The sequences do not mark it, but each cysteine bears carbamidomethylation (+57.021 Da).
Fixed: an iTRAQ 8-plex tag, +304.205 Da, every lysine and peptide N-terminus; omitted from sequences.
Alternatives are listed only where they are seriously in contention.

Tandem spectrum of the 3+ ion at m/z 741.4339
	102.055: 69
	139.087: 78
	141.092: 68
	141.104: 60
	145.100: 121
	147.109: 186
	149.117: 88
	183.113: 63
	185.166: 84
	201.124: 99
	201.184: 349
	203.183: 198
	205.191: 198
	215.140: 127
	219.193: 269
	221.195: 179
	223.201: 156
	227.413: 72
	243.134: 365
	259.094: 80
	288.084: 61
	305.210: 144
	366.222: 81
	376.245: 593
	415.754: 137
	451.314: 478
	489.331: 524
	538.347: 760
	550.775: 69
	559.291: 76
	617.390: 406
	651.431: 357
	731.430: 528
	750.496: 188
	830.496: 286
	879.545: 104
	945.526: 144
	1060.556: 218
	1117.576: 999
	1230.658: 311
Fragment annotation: 1117.576 [b8], 538.347 [y2], 376.245 [b1], 731.430 [b4], 489.331 [b2], 451.314 [y1], 617.390 [b3], 243.134 [int. LE], 651.431 [y3], 1230.658 [b9], 830.496 [b5], 1060.556 [b7], 750.496 [y4], 305.210 [cleaved tag], 945.526 [b6], 215.140 [int. LE-CO], 879.545 [y5], 201.124 [int. LS], 102.055 [immonium E], 183.113 [int. LS-H2O]
Rank 1: AIQNVN(+0.98)DGILEVLSK
P(correct): 0.99
Runners-up: -
PTMs: deamidation on N6
Calculated mass: 2221.2779 Da
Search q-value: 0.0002
Order taken from the database: none

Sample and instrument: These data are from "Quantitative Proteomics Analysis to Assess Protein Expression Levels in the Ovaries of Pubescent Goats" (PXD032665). Species of origin: Capra hircus. Sample details: strain: Anhui white goat; material: ovary; itraq mix: prepubertal and pubertal ovaries. Cleavage enzyme: trypsin. These spectra were measured on Q Exactive HF.